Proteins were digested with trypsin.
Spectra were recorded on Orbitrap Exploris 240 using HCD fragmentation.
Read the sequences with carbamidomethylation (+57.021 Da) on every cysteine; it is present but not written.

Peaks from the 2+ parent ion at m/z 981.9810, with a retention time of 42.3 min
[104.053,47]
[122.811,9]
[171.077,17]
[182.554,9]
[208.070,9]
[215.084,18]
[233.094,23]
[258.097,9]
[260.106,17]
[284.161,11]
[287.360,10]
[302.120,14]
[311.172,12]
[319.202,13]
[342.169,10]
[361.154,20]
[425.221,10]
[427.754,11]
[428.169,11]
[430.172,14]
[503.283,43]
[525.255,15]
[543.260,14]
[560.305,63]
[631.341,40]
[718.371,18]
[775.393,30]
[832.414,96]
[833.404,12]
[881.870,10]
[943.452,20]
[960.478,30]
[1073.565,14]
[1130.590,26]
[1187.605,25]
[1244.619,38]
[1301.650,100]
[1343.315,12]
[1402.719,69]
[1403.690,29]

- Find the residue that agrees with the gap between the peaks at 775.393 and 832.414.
  Observed 57.021, residue mass 57.021, matched to glycine (G).

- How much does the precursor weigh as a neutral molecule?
  With 1.00728 as the proton mass, (m/z − 1.00728) × 2 = 1961.947 Da.

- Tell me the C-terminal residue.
  Lysine, written K.

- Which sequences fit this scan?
  GAMTSLTGGGGLQGGSAGPSTAK, 0.99

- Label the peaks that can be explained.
  104.053 [imm. M], 215.084 [MT-H2O internal], 233.094 [MT internal], 260.106 [b3], 319.202 [y3], 361.154 [b4], 430.172 [b5-H2O], 503.283 [y5], 543.260 [b6-H2O], 560.305 [y6], 631.341 [y7], 718.371 [y8], 775.393 [y9], 832.414 [y10], 943.452 [y11-NH3], 960.478 [y11], 1073.565 [y12], 1130.590 [y13], 1187.605 [y14], 1244.619 [y15], 1301.650 [y16], 1402.719 [y17]